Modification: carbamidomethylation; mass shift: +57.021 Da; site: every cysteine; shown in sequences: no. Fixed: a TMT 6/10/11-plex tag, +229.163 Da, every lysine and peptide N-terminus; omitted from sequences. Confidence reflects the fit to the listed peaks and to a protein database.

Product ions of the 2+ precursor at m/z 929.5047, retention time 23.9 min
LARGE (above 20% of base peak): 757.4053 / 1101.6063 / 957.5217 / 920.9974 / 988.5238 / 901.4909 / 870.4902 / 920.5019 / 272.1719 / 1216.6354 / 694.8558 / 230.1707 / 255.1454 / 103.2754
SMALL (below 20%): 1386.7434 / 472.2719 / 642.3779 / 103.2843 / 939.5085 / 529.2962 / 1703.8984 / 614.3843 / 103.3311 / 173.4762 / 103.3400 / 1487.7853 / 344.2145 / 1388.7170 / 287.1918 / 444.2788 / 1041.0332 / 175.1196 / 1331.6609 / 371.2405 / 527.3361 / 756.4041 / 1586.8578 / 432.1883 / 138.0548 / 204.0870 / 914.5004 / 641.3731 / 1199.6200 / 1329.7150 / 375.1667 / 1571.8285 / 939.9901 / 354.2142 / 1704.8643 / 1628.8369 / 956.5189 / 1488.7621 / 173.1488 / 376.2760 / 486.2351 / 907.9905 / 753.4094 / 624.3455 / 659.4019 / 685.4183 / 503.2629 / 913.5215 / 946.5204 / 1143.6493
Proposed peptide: GGQGLDISPYNGVVPR - very high
Modified residues: only the fixed ones | Precursor mass error: +0.1 ppm | Explained intensity: 78% | Bond coverage: 14 of 15 | Residues whose order the peaks leave open: P9-Y10
Peak labels: {"175.1196": "y1+", "230.1707": "intact tag", "255.1454": "y2-NH3+", "272.1719": "y2+", "287.1918": "b1+", "344.2145": "b2+", "354.2142": "y3-NH3+", "371.2405": "y3+", "375.1667": "internal-PYN", "432.1883": "internal-PYNG", "444.2788": "a3+", "472.2719": "b3+", "527.3361": "y5+", "529.2962": "b4+", "614.3843": "a5+", "624.3455": "y6-NH3+", "641.3731": "y6+", "642.3779": "b5+", "757.4053": "b6+", "870.4902": "b7+", "901.4909": "y8+", "920.5019": "p-H2O++", "920.9974": "p-NH3++", "939.5085": "b8-H2O+", "957.5217": "b8+", "988.5238": "y9+", "1101.6063": "y10+", "1199.6200": "b10-H2O+", "1216.6354": "y11+", "1329.7150": "y12+", "1386.7434": "y13+", "1388.7170": "b12+", "1487.7853": "b13+", "1571.8285": "y15+", "1586.8578": "b14+"}

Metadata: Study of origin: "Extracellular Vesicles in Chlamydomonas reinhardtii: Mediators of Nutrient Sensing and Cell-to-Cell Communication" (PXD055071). Sample: Chlamydomonas reinhardtii. Peptides were produced with trypsin as the protease. Instrument: Orbitrap Fusion (fragmentation by HCD).